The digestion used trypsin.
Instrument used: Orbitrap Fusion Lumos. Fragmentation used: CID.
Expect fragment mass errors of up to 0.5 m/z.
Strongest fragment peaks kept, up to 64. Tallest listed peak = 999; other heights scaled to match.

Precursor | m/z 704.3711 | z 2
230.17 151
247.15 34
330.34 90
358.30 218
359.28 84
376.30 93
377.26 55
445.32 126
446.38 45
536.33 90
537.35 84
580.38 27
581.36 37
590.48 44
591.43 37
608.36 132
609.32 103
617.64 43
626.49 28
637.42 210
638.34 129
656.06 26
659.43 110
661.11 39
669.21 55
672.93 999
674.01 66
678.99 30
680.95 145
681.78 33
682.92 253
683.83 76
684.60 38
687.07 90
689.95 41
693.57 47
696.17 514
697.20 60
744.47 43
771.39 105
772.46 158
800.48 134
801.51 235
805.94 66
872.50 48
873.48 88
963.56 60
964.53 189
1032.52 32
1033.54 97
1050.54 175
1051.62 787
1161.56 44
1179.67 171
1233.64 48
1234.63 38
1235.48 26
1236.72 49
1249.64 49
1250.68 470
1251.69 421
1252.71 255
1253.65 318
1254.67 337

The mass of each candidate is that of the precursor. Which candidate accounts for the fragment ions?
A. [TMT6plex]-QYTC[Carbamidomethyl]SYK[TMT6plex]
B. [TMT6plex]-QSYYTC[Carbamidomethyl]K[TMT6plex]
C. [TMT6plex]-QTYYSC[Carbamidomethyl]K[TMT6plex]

Choice B, [TMT6plex]-QSYYTC[Carbamidomethyl]K[TMT6plex]. Matched b and y ions stand at 5 for A, 12 for B and 6 for C.

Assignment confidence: secure
Fragment matches:
376.30: y1
536.33: y2
637.42: y3
800.48: y4
963.56: y5
1050.54: y6
358.30: b1
445.32: b2
608.36: b3
771.39: b4
872.50: b5
1033.54: y6-NH3
590.48: b3-H2O
330.34: a1
580.38: a3
446.38: b2 13C